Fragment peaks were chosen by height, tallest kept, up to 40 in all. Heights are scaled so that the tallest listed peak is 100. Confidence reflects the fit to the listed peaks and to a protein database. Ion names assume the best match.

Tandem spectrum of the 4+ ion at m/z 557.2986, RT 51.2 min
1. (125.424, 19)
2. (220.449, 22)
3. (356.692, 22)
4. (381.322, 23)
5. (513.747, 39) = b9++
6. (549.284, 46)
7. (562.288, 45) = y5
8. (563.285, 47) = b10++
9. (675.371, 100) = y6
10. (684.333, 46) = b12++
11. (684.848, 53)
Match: GFDVHHYLGVLEAILDQTAK
Est. probability: 90%
Chemical formula: C102H156N26O30 | Theoretical neutral mass: 2225.1481 Da | Precursor mass error: +7.7 ppm | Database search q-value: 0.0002 | Protein match: Pyruvate carboxylase (C3Y92_12890, A0A4P6HN69) | Protein positions: 685-704 | Neutral mass: 2225.165 Da | Residues the ladder does not order: G1-G9, L11-E12, A13-I14, D16-K20

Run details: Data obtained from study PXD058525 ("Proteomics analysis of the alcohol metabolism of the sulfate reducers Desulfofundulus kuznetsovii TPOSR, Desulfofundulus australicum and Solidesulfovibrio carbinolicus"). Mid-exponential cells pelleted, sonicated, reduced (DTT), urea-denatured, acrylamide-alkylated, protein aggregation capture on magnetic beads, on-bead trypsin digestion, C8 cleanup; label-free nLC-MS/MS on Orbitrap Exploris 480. Conditions of this sample: material: cells; genotype: wild type; treatment: electron donor: ethanol; dose: 20 mM; medium: sulfate basal medium with cobalt and vitamin B12; time: mid-exponential phase. For digestion, trypsin was used. Mass spectrometer: Orbitrap Exploris 480. Fragmentation method: HCD.